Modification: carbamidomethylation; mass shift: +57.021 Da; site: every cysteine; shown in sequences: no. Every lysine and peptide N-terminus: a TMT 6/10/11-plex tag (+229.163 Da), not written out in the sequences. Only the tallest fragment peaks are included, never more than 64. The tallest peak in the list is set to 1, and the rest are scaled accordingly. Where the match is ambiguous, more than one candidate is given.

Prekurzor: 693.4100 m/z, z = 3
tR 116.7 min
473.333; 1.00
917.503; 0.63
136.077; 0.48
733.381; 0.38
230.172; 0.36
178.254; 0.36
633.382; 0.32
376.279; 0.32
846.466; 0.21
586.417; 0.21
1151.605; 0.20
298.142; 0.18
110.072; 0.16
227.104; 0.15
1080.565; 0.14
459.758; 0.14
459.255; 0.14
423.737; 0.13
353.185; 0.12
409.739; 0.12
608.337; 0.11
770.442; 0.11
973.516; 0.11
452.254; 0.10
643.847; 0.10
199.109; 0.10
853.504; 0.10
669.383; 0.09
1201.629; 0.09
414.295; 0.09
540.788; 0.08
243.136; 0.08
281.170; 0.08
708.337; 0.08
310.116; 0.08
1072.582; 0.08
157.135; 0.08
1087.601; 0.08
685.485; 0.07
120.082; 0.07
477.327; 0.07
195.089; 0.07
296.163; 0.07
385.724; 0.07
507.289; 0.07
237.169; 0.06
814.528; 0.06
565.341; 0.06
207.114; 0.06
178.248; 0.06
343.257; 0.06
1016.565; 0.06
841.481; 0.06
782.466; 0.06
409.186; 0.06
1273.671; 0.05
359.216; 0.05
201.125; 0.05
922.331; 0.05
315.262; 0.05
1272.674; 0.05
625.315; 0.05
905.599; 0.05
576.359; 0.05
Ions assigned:
- imm. Y, 136.077
- cleaved tag, 230.172
- y2²⁺, 237.169
- internal IE, 243.136
- a1, 315.262
- b1, 343.257
- y1, 376.279
- b2, 414.295
- y2, 473.333
- y3, 586.417
- b5-CH4SO, 669.383
- y4, 685.485
- b5, 733.381
- b6-CH4SO, 782.466
- y5, 814.528
- b6, 846.466
- b7-CH4SO, 853.504
- b7, 917.503
- b8-CH4SO, 1016.565
- b8, 1080.565
- b9-CH4SO, 1087.601
- b9, 1151.605
Putative IDs:
  LAM[Oxidation]GDIAYAIEVLPK 99%
PTMs: oxidation on M3
Elemental formula: C90[13C]8H162N18[15N]2O26S
Explained intensity: 54%
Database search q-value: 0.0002
Precursor neutral mass: 2077.208 Da
Residues the ladder does not order: M3-D5

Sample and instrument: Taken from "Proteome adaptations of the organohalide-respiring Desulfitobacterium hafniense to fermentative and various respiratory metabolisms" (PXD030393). The sample derives from Desulfitobacterium hafniense DCB-2. Conditions of this sample: strain: DCB-2; material: cells; extract: OFF-Gel peptide fraction; fraction: 02. Digestion of the proteins employed trypsin. Run on Orbitrap Fusion Lumos, fragmented with HCD.